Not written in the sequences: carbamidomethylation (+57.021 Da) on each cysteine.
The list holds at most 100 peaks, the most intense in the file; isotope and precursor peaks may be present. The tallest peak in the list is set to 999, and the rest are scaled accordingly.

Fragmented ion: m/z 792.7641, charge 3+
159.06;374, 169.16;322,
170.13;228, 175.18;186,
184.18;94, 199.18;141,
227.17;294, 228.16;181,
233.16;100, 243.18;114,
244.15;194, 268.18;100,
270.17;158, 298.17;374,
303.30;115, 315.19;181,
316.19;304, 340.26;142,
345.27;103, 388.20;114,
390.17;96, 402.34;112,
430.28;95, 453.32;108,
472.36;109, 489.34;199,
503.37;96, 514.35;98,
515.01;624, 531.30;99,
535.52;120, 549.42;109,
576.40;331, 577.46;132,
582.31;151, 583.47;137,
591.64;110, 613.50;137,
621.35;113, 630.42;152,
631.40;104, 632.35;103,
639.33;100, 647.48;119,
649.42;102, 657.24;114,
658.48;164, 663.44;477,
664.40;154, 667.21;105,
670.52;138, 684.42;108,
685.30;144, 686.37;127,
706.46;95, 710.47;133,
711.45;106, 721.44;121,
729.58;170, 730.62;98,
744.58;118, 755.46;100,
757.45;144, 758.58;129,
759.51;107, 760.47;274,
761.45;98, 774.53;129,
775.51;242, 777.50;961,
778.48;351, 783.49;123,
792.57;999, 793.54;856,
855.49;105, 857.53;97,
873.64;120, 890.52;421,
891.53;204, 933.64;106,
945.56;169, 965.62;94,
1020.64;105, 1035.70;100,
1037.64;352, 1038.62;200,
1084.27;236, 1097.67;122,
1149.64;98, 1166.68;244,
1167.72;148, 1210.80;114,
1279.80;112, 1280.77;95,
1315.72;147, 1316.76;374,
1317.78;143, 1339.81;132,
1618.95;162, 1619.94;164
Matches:
- WKDTVKPEILEFLNSSSVAGR | 0.99
Calculated monoisotopic mass: 2375.2485 Da; Share of listed intensity explained: 40%; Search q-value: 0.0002; Organism: Trypanosoma brucei; Measured neutral mass: 2375.270 Da; Residues whose order the peaks leave open: W1-K2, E8-I9, A19-G20
Ion assignments: Imm-W (159.06) | y1 (175.18) | y3 (303.30) | b2 (315.19) | y4 (402.34) | b3 (430.28) | y5-NH3 (472.36) | y5 (489.34) | a4 (503.37) | b4-NH3 (514.35) | b4 (531.30) | b9 2+ (549.42) | y6 (576.40) | y6 13C (577.46) | b5 (630.42) | y7 (663.44) | y7 13C (664.40) | b11 2+ (670.52) | y8-NH3 (760.47) | y8 (777.50) | y8 13C (778.48) | b7 (855.49) | b14 2+ (857.53) | y9 (890.52) | y9 13C (891.53) | y10-NH3 (1020.64) | y10 or b18 2+ (1037.64) | b9 (1097.67) | y11-NH3 (1149.64) | y11 (1166.68) | y11 13C (1167.72) | b10 (1210.80) | y12 (1279.80) | y12 13C (1280.77) | b11 (1339.81) | y15 (1618.95) | y15 13C (1619.94)

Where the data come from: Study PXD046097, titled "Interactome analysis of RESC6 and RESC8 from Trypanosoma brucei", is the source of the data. This one is from Trypanosoma brucei. Biotin labelling (100 µM, 20 min), mitochondrial isolation, streptavidin bead pulldown, SDS-aided on-bead precipitation and trypsin digestion; nano-LC on a 65 cm CSH C18 column, Orbitrap Fusion Lumos, DDA with HCD and ion trap MS2. Recorded for this sample: strain: procyclic form 29-13; material: mitochondrial extract; extract: streptavidin pulldown of biotinylated proteins; genotype: RESC8-TurboID, RESC14 RNAi. Cleaved with trypsin. Note that the data were acquired on Orbitrap Fusion Lumos with HCD fragmentation. Fragment masses are of low resolution, good to about 0.5 m/z.